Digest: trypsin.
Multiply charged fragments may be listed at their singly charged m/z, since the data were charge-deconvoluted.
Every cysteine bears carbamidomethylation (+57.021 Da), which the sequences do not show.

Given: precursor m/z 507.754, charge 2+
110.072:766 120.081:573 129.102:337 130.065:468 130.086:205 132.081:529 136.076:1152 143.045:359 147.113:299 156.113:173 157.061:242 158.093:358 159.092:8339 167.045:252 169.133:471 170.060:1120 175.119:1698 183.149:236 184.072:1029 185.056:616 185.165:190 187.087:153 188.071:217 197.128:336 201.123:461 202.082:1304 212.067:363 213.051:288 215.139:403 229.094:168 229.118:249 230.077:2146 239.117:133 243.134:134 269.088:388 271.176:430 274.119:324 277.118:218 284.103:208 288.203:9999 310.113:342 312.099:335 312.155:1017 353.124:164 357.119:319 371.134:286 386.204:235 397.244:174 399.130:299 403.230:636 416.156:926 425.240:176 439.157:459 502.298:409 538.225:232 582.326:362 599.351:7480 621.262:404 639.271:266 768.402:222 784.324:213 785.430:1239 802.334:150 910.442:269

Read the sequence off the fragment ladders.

The precursor is at m/z 507.754, its charge is 2+, and its neutral mass is 1013.493 Da.

y ladder (C-terminus first), start = water + proton (19.018):
y1 175.119: +156.101 = R
y2 288.203: +113.084 = L/I
y3 403.230: +115.027 = D
y4 502.298: +99.068 = V
y5 599.351: +97.053 = P
y6 785.430: +186.079 = W
Step from the last y ion to MH+: 229.07 = tentatively D + N, order unknown

b ions: N-terminus first, starting mass one proton (1.007):
b2 230.077: +229.070 = tentatively D + N, order unknown
b3 416.156: +186.079 = W

So far the sequence reads (229.070 Da)WPVDLR, with masses in place of the unread parts. Any L could be I.

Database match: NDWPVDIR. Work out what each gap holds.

ND weighs 229.070, for the gap of 229.070.
Whole peptide: calculated 1013.493 Da, measured 1013.493.

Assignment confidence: confident, 99%
Explained peaks: [(158.093, "y1-NH3"), (159.092, "immonium W"), (169.133, "PV-CO internal"), (175.119, "y1"), (197.128, "PV internal"), (201.123, "DI-CO internal"), (202.082, "a2"), (212.067, "b2-H2O"), (213.051, "b2-NH3"), (229.118, "DI internal"), (230.077, "b2"), (271.176, "y2-NH3"), (288.203, "y2"), (312.155, "PVD internal"), (386.204, "y3-NH3"), (399.130, "b3-NH3"), (403.230, "y3"), (416.156, "b3"), (425.240, "PVDI internal"), (502.298, "y4"), (582.326, "y5-NH3"), (599.351, "y5"), (768.402, "y6-NH3"), (785.430, "y6")]